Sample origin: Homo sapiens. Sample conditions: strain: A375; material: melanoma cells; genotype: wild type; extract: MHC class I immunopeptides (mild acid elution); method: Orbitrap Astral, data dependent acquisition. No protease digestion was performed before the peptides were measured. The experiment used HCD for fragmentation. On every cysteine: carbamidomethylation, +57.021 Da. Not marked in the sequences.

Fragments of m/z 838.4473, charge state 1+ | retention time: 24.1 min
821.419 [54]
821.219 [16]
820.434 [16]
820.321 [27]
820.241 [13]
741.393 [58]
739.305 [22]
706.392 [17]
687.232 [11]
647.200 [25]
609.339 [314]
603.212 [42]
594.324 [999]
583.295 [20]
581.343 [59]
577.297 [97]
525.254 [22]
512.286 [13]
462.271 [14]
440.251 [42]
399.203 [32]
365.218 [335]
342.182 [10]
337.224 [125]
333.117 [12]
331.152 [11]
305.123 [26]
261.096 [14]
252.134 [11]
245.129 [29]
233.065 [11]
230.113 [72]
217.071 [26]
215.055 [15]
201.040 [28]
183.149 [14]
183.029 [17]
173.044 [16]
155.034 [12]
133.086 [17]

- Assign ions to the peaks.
  y2 +PN 230.113; y4 +PI 440.251; y6 +PG 594.324; y7 +F 741.393; b2 +PF 245.129; b3 +P 342.182; b4 +G 399.203; b6 +PI 609.339; b7 +P 706.392; y6-NH3 577.297; a6 581.343; precursor-H2O 820.434; precursor-NH3 821.419; int. PGP 252.134; int. PGPI 365.218; int. PGPIP 462.271

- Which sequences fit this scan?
  #1 PFPGPIPN, probability 0.99